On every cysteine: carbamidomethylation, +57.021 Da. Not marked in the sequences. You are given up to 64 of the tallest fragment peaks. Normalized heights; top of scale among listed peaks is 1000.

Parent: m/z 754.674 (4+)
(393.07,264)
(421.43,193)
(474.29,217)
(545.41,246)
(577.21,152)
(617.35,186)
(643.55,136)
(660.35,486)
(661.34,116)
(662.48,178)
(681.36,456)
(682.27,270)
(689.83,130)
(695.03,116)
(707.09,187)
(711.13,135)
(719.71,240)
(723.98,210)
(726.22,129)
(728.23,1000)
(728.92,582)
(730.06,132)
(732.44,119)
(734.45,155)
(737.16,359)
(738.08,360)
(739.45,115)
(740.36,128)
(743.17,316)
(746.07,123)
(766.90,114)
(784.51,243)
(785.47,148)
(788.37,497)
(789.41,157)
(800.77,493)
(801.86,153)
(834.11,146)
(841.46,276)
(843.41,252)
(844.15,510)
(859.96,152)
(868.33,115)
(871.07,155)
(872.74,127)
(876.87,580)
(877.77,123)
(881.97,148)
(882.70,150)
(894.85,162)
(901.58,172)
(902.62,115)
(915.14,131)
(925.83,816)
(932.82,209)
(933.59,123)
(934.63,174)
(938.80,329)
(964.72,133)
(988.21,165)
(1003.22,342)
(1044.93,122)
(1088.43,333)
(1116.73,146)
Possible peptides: {"AAVFVEPGRIELQDKPIPDVGPNDALVR": "strong"}
PTMs: none
Elemental formula: C135H219N37O41
Theoretical neutral mass: 3014.6189 Da
Matched intensity: 24%
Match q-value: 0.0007
Precursor neutral mass: 3014.667 Da
Residues whose order the peaks leave open: A1-V3, V5-E6, P7-D14, K15-I17, P18-V20, P22-R28
Peak annotations: 784.51 y7, 841.46 y8, 421.43 y8^2, 746.07 y14^2, 800.77 y22^3, 876.87 y24^3, 925.83 y25^3, 617.35 b6, 932.82 b17^2, 1088.43 b20^2, 1116.73 b21^2, 785.47 y7 iso1

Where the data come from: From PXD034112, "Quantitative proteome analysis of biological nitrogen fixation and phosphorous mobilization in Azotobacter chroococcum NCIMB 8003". Experimental condition: organism: Azotobacter chroococcum; strain: NCIMB 8003; material: cells. Digested with trypsin. Acquisition: CID on Orbitrap Fusion. Expect fragment mass errors of up to 0.5 m/z.